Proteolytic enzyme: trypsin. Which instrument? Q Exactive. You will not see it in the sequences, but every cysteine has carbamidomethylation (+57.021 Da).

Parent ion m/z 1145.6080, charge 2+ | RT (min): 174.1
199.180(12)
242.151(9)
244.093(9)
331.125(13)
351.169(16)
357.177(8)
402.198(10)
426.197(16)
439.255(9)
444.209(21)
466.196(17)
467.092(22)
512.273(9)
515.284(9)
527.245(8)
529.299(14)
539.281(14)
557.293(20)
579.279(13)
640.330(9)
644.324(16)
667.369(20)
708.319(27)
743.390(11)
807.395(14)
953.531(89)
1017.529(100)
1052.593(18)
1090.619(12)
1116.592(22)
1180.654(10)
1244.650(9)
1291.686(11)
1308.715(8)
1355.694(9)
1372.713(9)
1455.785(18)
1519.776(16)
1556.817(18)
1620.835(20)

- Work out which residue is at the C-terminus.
  Lysine (K).

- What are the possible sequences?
  1) LLSDGALTFQQVPLVEIDGM[+15.9949]K, probability 99%

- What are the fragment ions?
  {"199.18": "a2", "242.15": "int(GAL)", "244.09": "int(DGA)", "331.13": "int(SDGA)", "351.17": "y3", "357.18": "int(DGAL)", "402.20": "y4-CH4SO", "439.26": "int(PLVE)", "466.20": "y4", "515.28": "y5-CH4SO", "529.30": "a6", "539.28": "b6-H2O", "557.29": "b6", "579.28": "y5", "644.32": "y6-CH4SO", "667.37": "int(PLVEID)", "708.32": "y6", "743.39": "y7-CH4SO", "807.40": "y7", "953.53": "y9-CH4SO", "1017.53": "y9", "1052.59": "y10-CH4SO", "1116.59": "y10", "1180.65": "y11-CH4SO", "1244.65": "y11", "1308.72": "y12-CH4SO", "1355.69": "y12-NH3", "1372.71": "y12", "1455.79": "y13-CH4SO", "1519.78": "y13", "1620.84": "y14"}

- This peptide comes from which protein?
  Glutathione S-transferase, alpha tandem duplicate 1 isoform X1 (gsta.1, A0AC58H0S2), residues 53 to 73.

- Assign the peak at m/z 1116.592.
  The peak at m/z 1116.592 is y10: the last 10 residues (VPLVEIDGMK), charge 1+.

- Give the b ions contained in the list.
  b6.